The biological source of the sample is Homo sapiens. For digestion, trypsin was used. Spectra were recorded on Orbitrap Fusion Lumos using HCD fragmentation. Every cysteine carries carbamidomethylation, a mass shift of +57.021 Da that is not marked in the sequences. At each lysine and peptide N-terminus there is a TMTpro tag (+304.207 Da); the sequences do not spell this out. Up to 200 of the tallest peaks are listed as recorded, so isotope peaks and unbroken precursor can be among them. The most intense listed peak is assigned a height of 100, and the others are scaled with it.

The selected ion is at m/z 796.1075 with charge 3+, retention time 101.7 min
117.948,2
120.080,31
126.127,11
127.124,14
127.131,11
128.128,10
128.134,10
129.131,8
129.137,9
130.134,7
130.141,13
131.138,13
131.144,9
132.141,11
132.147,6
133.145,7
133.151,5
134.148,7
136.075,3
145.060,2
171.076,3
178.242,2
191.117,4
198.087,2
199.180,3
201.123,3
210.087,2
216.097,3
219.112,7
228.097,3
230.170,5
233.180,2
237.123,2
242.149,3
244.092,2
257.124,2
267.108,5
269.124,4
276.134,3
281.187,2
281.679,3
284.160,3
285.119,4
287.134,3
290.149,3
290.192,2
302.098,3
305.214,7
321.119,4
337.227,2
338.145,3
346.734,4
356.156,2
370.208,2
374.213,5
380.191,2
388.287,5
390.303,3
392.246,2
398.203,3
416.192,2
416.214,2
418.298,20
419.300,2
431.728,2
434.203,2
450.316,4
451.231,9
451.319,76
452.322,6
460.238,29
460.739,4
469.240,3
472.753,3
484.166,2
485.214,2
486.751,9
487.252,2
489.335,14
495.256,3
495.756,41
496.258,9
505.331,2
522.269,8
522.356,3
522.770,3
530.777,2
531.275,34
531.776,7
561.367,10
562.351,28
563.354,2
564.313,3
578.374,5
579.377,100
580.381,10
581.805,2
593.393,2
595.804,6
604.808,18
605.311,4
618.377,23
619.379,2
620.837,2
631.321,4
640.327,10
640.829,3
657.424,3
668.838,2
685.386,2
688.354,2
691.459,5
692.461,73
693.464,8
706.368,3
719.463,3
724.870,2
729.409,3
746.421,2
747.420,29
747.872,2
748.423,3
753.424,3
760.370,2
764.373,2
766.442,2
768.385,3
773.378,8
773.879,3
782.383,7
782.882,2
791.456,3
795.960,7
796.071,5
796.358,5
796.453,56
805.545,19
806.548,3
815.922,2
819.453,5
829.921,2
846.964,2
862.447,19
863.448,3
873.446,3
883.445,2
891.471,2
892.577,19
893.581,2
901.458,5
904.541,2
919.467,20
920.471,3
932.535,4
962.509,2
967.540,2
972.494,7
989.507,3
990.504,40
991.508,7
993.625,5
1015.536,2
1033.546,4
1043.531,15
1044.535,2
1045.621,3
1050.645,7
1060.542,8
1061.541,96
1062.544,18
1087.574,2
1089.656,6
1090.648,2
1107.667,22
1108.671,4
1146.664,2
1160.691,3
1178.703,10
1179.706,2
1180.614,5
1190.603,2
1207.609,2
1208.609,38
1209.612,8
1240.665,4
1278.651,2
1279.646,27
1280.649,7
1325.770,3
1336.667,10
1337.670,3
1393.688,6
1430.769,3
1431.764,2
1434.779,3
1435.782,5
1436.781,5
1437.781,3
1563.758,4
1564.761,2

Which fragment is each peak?
579.377: y2 | 1061.541: b8 | 451.319: y1 | 692.461: y3 | 990.504: b7 | 1208.609: b9 | 120.080: imm(F) | 747.420: b4 | 562.351: y2-NH3 | 1279.646: b10 | 618.377: b3 | 1107.667: y8 | 418.298: b1 | 919.467: b6 | 805.545: y4 | 892.577: y5 | 862.447: b5 | 1062.544: b8 M+1 | 1043.531: b8-H2O | 489.335: b2 | 127.124: reporter ion | 130.141: reporter ion | 131.138: reporter ion | 127.131: reporter ion | 126.127: reporter ion | 132.141: reporter ion | 128.128: reporter ion | 561.367: y2-H2O | 580.381: y2 M+1 | 128.134: reporter ion | 1178.703: y9 | 1336.667: b11 | 129.137: reporter ion | 131.144: reporter ion | 129.131: reporter ion | 1209.612: b9 M+1 | 693.464: y3 M+1 | 1280.649: b10 M+1 | 130.134: reporter ion | 133.145: reporter ion | 134.148: reporter ion | 305.214: tag ion | 972.494: b7-H2O | 219.112: int AF | 991.508: b7 M+1 | 1050.645: y7 | 1089.656: y8-H2O | 132.147: reporter ion | 1393.688: b12 | 452.322: y1 M+1 | 901.458: b6-H2O | 993.625: y6 | 133.151: reporter ion | 1180.614: a9 | 1563.758: b14-H2O | 346.734: y3^2+ | 1033.546: a8 | 1108.671: y8 M+1 | 191.117: int AF-CO | 302.098: int EN[+0.9840]G | 806.548: y4 M+1 | 276.134: int FAG | 390.303: a1 | 216.097: int GGT | 748.423: b4 M+1 | 863.448: b5 M+1 | 287.134: int AGGT | 1337.670: b11 M+1 | 920.471: b6 M+1 | 1325.770: y10 | 729.409: b4-H2O | 1160.691: y9-H2O | 201.123: int SL | 290.149: int AAF | 242.149: int IQ | 281.679: y2-NH3^2+ | 198.087: int GGT-H2O | 893.581: y5 M+1 | 1044.535: b8-H2O M+1 | 244.092: int N[+0.9840]GA | 563.354: y2-NH3 M+1 | 290.192: y2^2+ | 1564.761: b14-H2O M+1 | 962.509: a7 | 1179.706: y9 M+1 | 891.471: a6 | 1190.603: b9-H2O | 419.300: b1 M+1 | 619.379: b3 M+1

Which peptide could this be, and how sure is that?
IAEEN[+0.9840]GAAFAGGTSLIQK
How sure: high

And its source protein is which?
Large ribosomal subunit protein uL1m (MRPL1, Q9BYD6), residues 169 to 186.